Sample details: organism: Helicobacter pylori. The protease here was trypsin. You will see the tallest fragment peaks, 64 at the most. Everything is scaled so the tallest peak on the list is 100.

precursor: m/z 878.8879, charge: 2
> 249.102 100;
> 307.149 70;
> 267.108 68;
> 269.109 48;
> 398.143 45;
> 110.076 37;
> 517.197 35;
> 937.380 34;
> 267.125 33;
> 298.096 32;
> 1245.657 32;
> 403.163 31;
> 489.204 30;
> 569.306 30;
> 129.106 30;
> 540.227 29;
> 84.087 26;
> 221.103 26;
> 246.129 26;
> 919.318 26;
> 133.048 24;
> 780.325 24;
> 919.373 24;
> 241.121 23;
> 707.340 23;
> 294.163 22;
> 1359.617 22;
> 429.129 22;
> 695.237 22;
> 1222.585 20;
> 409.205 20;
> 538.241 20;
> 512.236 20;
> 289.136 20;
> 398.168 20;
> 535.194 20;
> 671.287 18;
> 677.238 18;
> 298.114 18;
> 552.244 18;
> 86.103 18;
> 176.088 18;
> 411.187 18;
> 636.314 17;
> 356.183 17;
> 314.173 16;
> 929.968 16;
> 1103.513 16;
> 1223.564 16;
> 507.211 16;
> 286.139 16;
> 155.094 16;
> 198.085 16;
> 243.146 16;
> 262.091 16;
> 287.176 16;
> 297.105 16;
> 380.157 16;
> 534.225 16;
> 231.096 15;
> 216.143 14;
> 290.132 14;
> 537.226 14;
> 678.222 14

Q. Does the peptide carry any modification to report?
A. Yes, it carries carbamidomethylation on C5 and carbamidomethylation on C13.

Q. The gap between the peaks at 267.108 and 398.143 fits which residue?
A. The gap is 131.035, which matches methionine (M), residue mass 131.040.

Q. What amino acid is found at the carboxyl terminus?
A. Lysine (K)

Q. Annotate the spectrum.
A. 249.102 is b2-H2O; 267.108 is b2; 307.149 is y2; 314.173 is internal-EIA; 398.143 is b3; 403.163 is internal-C[Carbamidomethyl]IE; 517.197 is b4-H2O; 537.226 is y4; 540.227 is internal-HC[Carbamidomethyl]IE; 552.244 is b9-H2O++; 636.314 is y5; 677.238 is b5-H2O; 695.237 is b5; 707.340 is y6; 919.373 is b7-H2O; 937.380 is b7; 1222.585 is y10; 1359.617 is y11

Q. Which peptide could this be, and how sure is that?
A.
  EHMHC[Carbamidomethyl]IEIAVETC[Carbamidomethyl]K, 99%

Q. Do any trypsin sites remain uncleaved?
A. No missed sites.

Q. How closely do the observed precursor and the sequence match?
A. The calculated value is m/z 878.8944, and the resulting error is -7.4 ppm.

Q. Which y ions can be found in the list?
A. y2, y4, y5, y6, y10 and y11.

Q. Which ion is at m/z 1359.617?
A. Identity of m/z 1359.617: y11 - the last 11 residues (HCIEIAVETCK), charge 1+.